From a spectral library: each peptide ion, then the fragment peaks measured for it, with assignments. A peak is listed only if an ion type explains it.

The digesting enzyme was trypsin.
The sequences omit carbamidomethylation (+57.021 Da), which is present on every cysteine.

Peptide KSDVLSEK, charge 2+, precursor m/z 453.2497
(147.11, 6) (y1), (216.14, 3) (b2), (276.16, 6) (y2), (302.14, 9) (SDV internal), (314.14, 4) (b3-NH3),
(363.19, 15) (y3), (413.20, 5) (b4-NH3), (458.26, 3) (y4-H2O), (476.28, 10) (y4), (525.30, 4) (b5-H2O),
(543.32, 5) (b5), (575.35, 9) (y5), (612.34, 3) (b6-H2O), (690.37, 13) (y6), (759.40, 11) (b7),
(777.40, 100) (y7)
Confidence: very high, 99%

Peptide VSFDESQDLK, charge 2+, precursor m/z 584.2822
(375.23, 42) (y3), (486.26, 22) (y4-NH3), (590.31, 64) (y5), (719.35, 69) (y6), (834.37, 100) (y7),
(981.44, 51) (y8), (1068.47, 49) (y9)
Confidence: very high, 99%